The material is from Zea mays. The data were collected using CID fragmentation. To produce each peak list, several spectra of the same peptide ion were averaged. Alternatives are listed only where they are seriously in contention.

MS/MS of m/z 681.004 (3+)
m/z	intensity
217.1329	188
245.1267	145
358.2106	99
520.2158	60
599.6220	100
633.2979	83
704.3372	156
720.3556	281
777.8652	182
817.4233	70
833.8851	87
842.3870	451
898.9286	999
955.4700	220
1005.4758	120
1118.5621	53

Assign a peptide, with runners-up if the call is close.
MLLEDPSHLGMIALEEDK
Match confidence: near certain

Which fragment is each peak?
  217.1329 a2
  245.1267 b2
  358.2106 b3
  520.2158 y4
  599.6220 y16+++
  633.2979 y5
  704.3372 y6
  720.3556 y13++
  777.8652 y14++
  817.4233 y7
  842.3870 y15++
  898.9286 y16++
  955.4700 y17++
  1005.4758 y9
  1118.5621 y10